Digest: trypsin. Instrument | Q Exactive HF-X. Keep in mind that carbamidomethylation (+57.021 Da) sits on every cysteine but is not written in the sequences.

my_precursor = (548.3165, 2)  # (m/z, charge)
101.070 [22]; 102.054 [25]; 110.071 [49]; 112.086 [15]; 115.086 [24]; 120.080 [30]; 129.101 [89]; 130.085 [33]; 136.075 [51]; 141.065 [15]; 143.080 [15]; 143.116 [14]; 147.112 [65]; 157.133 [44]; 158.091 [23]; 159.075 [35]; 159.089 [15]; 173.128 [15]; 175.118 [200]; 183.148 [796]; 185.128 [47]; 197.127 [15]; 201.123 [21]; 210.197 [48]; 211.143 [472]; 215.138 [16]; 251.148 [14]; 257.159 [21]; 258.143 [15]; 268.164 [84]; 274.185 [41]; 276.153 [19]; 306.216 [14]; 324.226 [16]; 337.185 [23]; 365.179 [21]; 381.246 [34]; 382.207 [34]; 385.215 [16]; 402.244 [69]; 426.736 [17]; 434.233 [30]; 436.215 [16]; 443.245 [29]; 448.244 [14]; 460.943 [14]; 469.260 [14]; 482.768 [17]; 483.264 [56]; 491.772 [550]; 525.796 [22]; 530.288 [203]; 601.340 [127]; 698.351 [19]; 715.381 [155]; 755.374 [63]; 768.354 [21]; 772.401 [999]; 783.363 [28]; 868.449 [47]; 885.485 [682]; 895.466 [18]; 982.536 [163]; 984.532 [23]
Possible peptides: {"LPLGNAQQVR": "almost certain"}
Modified residues: none
Precursor error: -1.1 ppm
Explained intensity: 78%
Backbone bonds with an ion: 8 of 9
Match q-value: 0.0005
Measured neutral mass: 1094.618 Da
Peak identities: [(175.118, "y1 +R"), (274.185, "y2 +V"), (402.244, "y3 +Q"), (601.340, "y5 +AQ"), (715.381, "y6 +N"), (772.401, "y7 +G"), (885.485, "y8 +L"), (443.245, "y8++"), (982.536, "y9 +P"), (491.772, "y9++"), (211.143, "b2 +LP"), (324.226, "b3 +L"), (381.246, "b4 +G"), (158.091, "y1-NH3"), (257.159, "y2-NH3"), (385.215, "y3-NH3"), (698.351, "y6-NH3"), (755.374, "y7-NH3"), (306.216, "b3-H2O"), (183.148, "a2"), (268.164, "internal PLG"), (382.207, "internal PLGN"), (101.070, "imm(Q)"), (112.086, "imm(R-NH3)")]